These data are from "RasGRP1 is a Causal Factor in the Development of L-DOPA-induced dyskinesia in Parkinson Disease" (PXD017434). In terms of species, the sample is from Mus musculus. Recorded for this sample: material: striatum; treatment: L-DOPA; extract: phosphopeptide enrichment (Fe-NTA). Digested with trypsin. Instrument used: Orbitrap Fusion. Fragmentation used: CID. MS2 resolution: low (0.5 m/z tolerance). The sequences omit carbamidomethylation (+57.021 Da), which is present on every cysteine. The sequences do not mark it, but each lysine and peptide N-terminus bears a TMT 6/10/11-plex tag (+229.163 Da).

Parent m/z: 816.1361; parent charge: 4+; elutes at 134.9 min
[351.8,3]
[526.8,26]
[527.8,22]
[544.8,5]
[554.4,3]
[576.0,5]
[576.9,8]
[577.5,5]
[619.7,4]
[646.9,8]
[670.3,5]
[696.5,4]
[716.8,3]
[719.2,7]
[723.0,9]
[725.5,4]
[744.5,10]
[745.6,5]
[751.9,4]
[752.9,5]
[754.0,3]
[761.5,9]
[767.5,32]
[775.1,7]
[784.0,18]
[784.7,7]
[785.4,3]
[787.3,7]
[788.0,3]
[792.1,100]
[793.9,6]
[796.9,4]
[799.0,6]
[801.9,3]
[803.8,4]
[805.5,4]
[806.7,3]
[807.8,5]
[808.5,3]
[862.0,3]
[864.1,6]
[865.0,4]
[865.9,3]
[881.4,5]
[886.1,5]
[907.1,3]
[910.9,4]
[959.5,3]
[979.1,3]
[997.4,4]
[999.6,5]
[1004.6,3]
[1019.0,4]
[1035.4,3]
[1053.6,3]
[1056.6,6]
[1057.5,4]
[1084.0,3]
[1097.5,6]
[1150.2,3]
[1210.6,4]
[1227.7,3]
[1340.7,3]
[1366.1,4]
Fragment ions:
* 744.5 = y6
* 1097.5 = y9
* 1056.6 = y18^2
* 526.8 = b5-H3PO4^2
* 1210.6 = b17-H3PO4^2
* 792.1 = prec-H3PO4^4
* 745.6 = y6 13C
Possible peptides:
1) ERPKT[Phospho]PPSNLS[Phospho]PIEDAS[Phospho]PTEELR (80%)
2) ERPKT[Phospho]PPS[Phospho]NLSPIEDAS[Phospho]PTEELR (10%)
The site of the modification is ambiguous.
From protein: Protein piccolo (Pclo, Q9QYX7) | Organism: Mus musculus